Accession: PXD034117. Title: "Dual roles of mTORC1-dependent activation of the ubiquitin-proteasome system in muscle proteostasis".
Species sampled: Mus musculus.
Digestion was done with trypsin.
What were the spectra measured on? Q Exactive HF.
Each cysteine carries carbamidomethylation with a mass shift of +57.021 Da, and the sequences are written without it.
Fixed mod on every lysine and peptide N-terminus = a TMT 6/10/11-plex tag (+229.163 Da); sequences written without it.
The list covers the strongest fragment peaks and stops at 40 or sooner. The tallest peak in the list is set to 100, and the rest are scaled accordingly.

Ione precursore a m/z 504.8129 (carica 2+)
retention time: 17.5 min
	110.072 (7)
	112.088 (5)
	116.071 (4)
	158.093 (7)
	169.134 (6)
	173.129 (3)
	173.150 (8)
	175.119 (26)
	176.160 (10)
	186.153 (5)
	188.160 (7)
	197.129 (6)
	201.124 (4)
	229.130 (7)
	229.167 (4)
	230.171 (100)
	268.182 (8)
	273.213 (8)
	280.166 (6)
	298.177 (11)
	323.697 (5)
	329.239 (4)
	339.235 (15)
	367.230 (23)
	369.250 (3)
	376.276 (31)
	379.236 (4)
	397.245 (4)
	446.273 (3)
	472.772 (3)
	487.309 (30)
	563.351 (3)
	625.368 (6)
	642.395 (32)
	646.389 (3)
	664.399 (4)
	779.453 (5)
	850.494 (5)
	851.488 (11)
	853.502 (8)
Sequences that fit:
* HPVTVAR	95%
Modified residues: only the fixed ones; Elemental formula: C42[13C]4H78N13[15N]O11; Theoretical neutral mass: 1007.6079 Da; Mass error: +3.3 ppm; Intensity explained: 60%; Precursor neutral mass: 1007.611 Da; Stretches of unproven order: P2-V3, V5-A6
Interpreted peaks:
| m/z | ion |
|---|---|
| 110.07 | imm. H |
| 112.09 | imm. R-NH3 |
| 158.09 | y1-NH3 |
| 175.12 | y1 |
| 229.13 | y2-NH3 |
| 230.17 | cleaved tag |
| 280.17 | internal-PVT-H2O |
| 298.18 | internal-PVT |
| 323.70 | b4-H2O++ |
| 339.24 | a1 |
| 367.23 | b1 |
| 397.25 | internal-PVTV |
| 446.27 | y4 |
| 563.35 | b3 |
| 625.37 | y6-NH3 |
| 642.40 | y6 |
| 646.39 | b4-H2O |
| 664.40 | b4 |